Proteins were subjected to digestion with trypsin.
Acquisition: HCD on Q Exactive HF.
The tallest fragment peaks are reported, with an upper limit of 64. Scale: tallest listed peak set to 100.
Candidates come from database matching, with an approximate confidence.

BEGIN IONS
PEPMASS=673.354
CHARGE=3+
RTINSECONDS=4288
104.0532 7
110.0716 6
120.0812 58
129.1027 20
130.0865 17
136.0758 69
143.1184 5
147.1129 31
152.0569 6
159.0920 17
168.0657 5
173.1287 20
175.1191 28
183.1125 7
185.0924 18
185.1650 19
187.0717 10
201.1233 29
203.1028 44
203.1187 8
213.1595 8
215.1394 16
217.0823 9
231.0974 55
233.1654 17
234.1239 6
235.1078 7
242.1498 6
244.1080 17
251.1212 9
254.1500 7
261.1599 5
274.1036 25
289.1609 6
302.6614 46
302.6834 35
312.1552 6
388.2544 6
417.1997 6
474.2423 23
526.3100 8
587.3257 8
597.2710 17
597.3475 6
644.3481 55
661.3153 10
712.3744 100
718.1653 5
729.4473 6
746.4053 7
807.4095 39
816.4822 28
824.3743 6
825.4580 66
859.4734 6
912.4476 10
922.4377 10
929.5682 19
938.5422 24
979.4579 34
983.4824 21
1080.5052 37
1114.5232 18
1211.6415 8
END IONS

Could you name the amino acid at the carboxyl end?
Arginine, written R.

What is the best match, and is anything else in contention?
RAQAVADILTGDYGINANR
Certainty: 0.99

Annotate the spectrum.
{"imm Y": 136.0758, "y1+": 175.1191, "internal AD": 187.0717, "internal LT": 215.1394, "internal AVA": 242.1498, "internal TGD": 274.1036, "y2+": 289.1609, "y4+": 474.2423, "b5+": 526.3100, "y5+": 587.3257, "b6+": 597.3475, "y6+": 644.3481, "b7+": 712.3744, "y7+": 807.4095, "b8+": 825.4580, "y8+": 922.4377, "b9+": 938.5422, "y9+": 979.4579, "y10+": 1080.5052, "b12+": 1211.6415}

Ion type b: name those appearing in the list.
b5, b6, b7, b8, b9 and b12.

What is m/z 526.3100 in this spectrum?
m/z 526.3100 is due to b5+, that is, the first 5 residues (RAQAV), charge 1+.

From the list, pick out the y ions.
y1, y2, y4, y5, y6, y7, y8, y9 and y10.

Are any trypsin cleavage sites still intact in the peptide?
The sequence shows 1: after R1.